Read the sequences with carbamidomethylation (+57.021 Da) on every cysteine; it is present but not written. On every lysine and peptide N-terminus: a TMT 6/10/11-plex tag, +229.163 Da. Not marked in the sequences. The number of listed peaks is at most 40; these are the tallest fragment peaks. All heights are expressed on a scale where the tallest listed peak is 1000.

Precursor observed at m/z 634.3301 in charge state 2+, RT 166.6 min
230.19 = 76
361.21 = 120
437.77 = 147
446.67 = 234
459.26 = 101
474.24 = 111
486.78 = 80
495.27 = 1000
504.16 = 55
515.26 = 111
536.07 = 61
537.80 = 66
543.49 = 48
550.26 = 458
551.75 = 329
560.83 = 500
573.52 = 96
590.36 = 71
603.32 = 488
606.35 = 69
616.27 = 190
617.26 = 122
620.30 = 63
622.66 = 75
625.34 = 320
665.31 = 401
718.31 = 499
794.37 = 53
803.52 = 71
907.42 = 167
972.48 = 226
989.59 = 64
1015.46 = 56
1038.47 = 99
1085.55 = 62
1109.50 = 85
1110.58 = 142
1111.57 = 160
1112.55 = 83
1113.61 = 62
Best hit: MLEDRDLF (confidence 0.99)
Modified residues: only the fixed ones; Molecular formula: C53[13C]4H91N12[15N]O17S; Theoretical neutral mass: 1266.6481 Da; Precursor mass error: -1.9 ppm; Explained intensity: 62%; Bond coverage: 7 of 7; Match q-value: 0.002; Source protein: Eukaryotic translation initiation factor 3 subunit A (Eif3a, Q1JU68); Observed mass: 1266.646 Da; Cleavage: one end was not made by the enzyme
Matched peaks: b6++ 495.27 | b4+ 718.31 | b3+ 603.32 | y4+ 550.26 | y5+ 665.31 | b7++ 551.75 | parent-H2O++ 625.34 | b6-NH3+ 972.48 | y7+ 907.42 | b5++ 437.77 | b1+ 361.21 | b2+ 474.24 | b6+ 989.59 | b7-NH3+ 1085.55 | y6+ 794.37

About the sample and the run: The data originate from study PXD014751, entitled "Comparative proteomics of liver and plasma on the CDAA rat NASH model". Organism(s): Rattus norvegicus. Recorded for this sample: strain: Han Wistar (RjHan:WI); time: 12 weeks on diet; diet: CDAA and CSAA animals mixed in one TMT plex. Protease: trypsin. Measured on Orbitrap Fusion Lumos (CID). Fragment m/z values are accurate only to about 0.5.